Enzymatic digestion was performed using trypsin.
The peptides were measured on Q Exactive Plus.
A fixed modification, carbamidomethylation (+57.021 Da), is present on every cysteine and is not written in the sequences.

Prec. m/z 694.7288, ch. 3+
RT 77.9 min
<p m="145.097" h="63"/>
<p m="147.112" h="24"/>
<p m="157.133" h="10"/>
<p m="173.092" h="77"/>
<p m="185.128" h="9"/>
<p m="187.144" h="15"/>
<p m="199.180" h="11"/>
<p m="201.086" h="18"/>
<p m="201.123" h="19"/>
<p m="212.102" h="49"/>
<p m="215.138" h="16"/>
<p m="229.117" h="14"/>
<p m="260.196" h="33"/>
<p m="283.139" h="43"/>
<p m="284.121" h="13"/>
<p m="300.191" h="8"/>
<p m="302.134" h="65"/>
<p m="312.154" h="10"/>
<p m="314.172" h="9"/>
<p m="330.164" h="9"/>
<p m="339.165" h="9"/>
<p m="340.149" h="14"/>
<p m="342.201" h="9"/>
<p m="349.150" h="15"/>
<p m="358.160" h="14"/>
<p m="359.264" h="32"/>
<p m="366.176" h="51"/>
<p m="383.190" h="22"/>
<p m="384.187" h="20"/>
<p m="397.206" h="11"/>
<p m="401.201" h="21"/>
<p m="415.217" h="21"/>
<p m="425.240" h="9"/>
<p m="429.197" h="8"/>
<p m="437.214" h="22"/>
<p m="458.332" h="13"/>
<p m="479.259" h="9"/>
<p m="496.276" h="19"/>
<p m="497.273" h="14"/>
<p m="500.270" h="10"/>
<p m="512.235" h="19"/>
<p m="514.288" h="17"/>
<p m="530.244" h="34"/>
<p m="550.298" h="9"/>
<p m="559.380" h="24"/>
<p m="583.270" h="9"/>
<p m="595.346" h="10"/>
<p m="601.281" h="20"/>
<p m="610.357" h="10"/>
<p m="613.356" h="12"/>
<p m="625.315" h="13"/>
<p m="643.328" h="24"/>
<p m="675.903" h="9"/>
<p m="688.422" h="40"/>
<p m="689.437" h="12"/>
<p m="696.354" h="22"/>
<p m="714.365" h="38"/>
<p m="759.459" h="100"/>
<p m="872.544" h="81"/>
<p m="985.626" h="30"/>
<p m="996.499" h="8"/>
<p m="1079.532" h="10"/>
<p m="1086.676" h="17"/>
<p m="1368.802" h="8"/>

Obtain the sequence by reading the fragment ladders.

Precursor m/z 694.7288 at 3+ works out to 2081.165 Da neutral mass.

The y series is read from the C-terminus and starts from water plus a proton (19.018):
y1 147.112: +128.094 = K
y2 260.196: +113.084 = L/I
y3 359.264: +99.068 = V
y4 458.332: +99.068 = V
y5 559.380: +101.048 = T
y6 688.422: +129.042 = E
y7 759.459: +71.037 = A
y8 872.544: +113.085 = L/I
y9 985.626: +113.082 = L/I
y10 1086.676: +101.050 = T
y ion 1368.802: +282.126 = residues not identified by this step
Going from the last y ion to the whole peptide (MH+): 713.37 = residues not identified by this step

b ions read from the N-terminal end; the starting point is a proton (1.007):
b2 173.092: +172.085 = possibly A + T (order not shown)
b3 302.134: +129.042 = E
b4 415.217: +113.083 = L/I
b5 530.244: +115.027 = D
b6 643.328: +113.084 = L/I
b7 714.365: +71.037 = A
b ion 996.499: +282.134 = residues not identified by this step

So far the sequence reads [172.085 Da]ELDLA[282.134 Da]TLLAETVVLK, with masses in place of the unread parts. Each L may be isoleucine.

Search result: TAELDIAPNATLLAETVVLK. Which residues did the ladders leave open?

172.085: TA, 172.085 by calculation
282.134: PNA, 282.133 by calculation
Peptide mass: 2081.162 Da (calculated).

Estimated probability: 99%
Fragment assignments: 147.112: y1 | 260.196: y2 | 359.264: y3 | 458.332: y4 | 559.380: y5 | 688.422: y6 | 759.459: y7 | 872.544: y8 | 985.626: y9 | 1086.676: y10 | 1368.802: y13 | 173.092: b2 | 302.134: b3 | 415.217: b4 | 530.244: b5 | 643.328: b6 | 714.365: b7 | 996.499: b10 | 675.903: y13-18^2 | 284.121: b3-18 | 397.206: b4-18 | 512.235: b5-18 | 625.315: b6-18 | 696.354: b7-18 | 1079.532: b11-18 | 145.097: a2 | 157.133: internal IA-28 | 185.128: internal IA | 187.144: internal TL-28 | 201.086: internal AE | 201.123: internal TV | 212.102: internal PN | 215.138: internal TL | 229.117: internal LD | 283.139: internal APN | 300.191: internal TVV | 312.154: internal ETV-18 | 314.172: internal AEL | 330.164: internal ETV | 340.149: internal ELD-18 | 342.201: internal LDI | 358.160: internal ELD | 384.187: internal PNAT | 401.201: internal AETV | 429.197: internal AELD | 497.273: internal PNATL | 610.357: internal PNATLL